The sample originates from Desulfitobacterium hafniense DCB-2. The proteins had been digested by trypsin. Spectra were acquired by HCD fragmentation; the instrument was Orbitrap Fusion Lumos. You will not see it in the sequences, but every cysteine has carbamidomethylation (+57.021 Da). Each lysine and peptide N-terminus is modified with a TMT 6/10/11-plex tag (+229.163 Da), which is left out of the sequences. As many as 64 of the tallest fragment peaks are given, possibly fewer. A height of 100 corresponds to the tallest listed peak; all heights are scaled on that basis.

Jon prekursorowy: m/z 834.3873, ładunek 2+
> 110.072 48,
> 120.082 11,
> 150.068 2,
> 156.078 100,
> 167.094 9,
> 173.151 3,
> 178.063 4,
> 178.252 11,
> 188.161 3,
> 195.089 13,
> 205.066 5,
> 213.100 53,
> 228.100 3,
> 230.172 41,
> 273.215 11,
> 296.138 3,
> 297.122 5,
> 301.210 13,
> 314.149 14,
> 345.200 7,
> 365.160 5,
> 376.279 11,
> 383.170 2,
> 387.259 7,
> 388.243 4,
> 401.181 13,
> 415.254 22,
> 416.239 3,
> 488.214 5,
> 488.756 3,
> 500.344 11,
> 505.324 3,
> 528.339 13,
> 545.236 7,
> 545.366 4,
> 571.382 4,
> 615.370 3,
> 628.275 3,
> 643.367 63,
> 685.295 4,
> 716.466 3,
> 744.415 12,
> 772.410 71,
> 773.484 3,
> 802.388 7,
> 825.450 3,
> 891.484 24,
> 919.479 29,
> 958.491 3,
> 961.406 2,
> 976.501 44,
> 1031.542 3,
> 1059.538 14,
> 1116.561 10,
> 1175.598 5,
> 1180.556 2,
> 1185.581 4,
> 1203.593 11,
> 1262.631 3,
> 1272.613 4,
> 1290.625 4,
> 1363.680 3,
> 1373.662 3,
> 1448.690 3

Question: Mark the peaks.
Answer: 156.078: y1; 213.100: y2; 314.149: y3; 401.181: y4; 488.214: y5; 545.236: y6; 301.210: b1; 415.254: b2; 528.339: b3; 643.367: b4; 772.410: b5; 919.479: b6; 976.501: b7; 1180.556: b9; 195.089: y2-18; 296.138: y3-18; 383.170: y4-18; 628.275: y7-64; 685.295: y8-64; 961.406: y10-64; 958.491: b7-18; 1059.538: b8-64; 1116.561: b9-64; 1203.593: b10-64; 1290.625: b11-64; 1448.690: b13-64; 273.215: a1; 387.259: a2; 500.344: a3; 615.370: a4; 744.415: a5; 891.484: a6; 802.388: prec-64(2+); 205.066: GM(+15.99) internal; 110.072: imm H; 120.082: imm F; 230.172: whole tag

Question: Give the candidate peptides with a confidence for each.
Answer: ANLDEFGM(+15.99)GSSTGH [99%]

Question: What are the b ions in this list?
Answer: b1, b2, b3, b4, b5, b6, b7 and b9.